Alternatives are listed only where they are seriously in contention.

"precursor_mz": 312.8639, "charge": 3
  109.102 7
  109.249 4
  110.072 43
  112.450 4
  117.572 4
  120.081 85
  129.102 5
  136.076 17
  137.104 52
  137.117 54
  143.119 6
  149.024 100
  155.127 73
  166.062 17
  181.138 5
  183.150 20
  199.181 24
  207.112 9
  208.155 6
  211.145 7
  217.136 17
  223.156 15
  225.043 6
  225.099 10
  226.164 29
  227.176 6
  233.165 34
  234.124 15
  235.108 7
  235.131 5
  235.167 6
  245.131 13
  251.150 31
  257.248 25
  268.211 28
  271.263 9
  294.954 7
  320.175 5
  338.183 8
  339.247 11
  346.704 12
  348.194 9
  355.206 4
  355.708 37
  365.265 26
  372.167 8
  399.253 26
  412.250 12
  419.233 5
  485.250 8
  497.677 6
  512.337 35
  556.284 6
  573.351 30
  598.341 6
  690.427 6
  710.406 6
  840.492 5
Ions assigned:
immonium H 110.072
immonium F 120.081
y1-18 137.117
y1 155.127
a2 199.181
y2-18 208.155
y2 226.164
b2 227.176
int LHS 338.183
y3 339.247
y6-18^2 346.704
int SFL 348.194
y6^2 355.708
int HSF 372.167
y7^2 412.250
int SFLA 419.233
int LHSF 485.250
y5 573.351
b5 598.341
y6 710.406
Best match: LLHSFLAK(+8.01)
Match probability: 0.99
PTMs: a heavy SILAC label on K8
Theoretical neutral mass: 935.5684 Da
Bonds covered: 6 of 7
Organism: Homo sapiens
Measured neutral mass: 935.570 Da
Stretches of unproven order: S4-F5

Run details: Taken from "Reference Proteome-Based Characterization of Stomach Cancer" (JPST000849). Material from Homo sapiens was analysed. Sample details: strain: SNU-1; material: cells; health: stomach cancer; fraction: fraction 7. The digest was prepared with trypsin. Recorded with HCD fragmentation (instrument: Q Exactive).